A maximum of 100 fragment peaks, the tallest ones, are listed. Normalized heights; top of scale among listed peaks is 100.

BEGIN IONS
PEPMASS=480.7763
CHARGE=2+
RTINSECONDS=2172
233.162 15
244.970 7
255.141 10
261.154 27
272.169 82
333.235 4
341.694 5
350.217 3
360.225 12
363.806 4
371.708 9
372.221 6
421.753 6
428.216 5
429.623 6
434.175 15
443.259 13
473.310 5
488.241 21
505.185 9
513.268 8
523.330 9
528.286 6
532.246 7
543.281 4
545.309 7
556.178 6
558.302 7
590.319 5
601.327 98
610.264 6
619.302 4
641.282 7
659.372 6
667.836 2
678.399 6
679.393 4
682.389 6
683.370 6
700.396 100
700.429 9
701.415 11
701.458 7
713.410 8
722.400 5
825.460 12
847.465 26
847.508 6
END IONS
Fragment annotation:
  272.169 y2
  488.241 y4
  601.327 y5
  700.396 y6
  847.465 y7
  261.154 b2
  360.225 b3
  473.310 b4
  255.141 y2-NH3
  682.389 y6-H2O
  683.370 y6-NH3
  341.694 y6-H2O++
  233.162 a2
Best candidate: LFVLTDPR (prob. 99%)
PTMs: none; Theoretical neutral mass: 959.5440 Da; Mass error: -6.2 ppm; Bond coverage: 5 of 7; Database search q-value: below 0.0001; From protein: Outer-membrane lipoproteins carrier protein (CCNA_03820, A0A0H3CEG1); Protein positions: 206-213; Measured neutral mass: 959.538 Da; Residues whose order the peaks leave open: T5-D6, P7-R8

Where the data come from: The sample originates from Caulobacter vibrioides NA1000. The sample: strain: NA1000; medium: PYE. The digesting enzyme was trypsin. Acquisition was done on timsTOF Pro.